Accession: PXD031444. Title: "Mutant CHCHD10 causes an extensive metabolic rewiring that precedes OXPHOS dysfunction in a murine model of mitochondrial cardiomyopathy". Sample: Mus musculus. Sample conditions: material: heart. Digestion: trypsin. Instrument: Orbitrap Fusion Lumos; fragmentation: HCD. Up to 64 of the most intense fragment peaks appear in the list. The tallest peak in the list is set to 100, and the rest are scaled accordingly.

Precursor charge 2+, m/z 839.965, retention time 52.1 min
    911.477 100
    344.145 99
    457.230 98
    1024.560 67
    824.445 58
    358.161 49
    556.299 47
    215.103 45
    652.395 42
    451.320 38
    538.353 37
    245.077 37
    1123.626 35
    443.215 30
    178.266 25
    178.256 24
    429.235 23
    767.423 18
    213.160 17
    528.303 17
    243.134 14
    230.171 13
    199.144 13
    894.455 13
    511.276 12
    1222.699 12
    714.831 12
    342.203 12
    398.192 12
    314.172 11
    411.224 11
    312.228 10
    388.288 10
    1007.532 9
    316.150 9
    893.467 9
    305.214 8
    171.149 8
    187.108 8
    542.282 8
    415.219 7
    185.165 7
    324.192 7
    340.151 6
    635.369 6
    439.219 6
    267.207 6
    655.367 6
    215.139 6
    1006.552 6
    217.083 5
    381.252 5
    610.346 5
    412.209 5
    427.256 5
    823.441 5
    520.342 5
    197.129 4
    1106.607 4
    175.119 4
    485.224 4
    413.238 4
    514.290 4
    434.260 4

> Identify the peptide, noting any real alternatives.
1) VDEIVVLSGDNSK[+304.2071] 0.99

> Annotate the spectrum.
{"y6": 911.477, "b3": 344.145, "b4": 457.230, "y7": 1024.560, "y5": 824.445, "internal DEI": 358.161, "b5": 556.299, "b2": 215.103, "y3": 652.395, "y1": 451.320, "y2": 538.353, "internal DE": 245.077, "y8": 1123.626, "a4": 429.235, "y4": 767.423, "internal IV": 213.160, "a5": 528.303, "internal EI": 243.134, "internal VV": 199.144, "y6-NH3": 894.455, "y9": 1222.699, "internal EIV": 342.203, "internal IVV": 312.228, "y7-NH3": 1007.532, "a3": 316.150, "y6-H2O": 893.467, "whole tag": 305.214, "internal VV-CO": 171.149, "a2": 187.108, "internal IV-CO": 185.165, "internal EIV-H2O": 324.192, "internal DEI-H2O": 340.151, "y3-NH3": 635.369, "b4-H2O": 439.219, "b6": 655.367, "internal EI-CO": 215.139, "y7-H2O": 1006.552, "internal DE-CO": 217.083, "y2-H2O": 520.342, "y8-NH3": 1106.607}

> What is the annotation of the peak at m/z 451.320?
m/z 451.320 = y1; the last residue (K), charge 1+.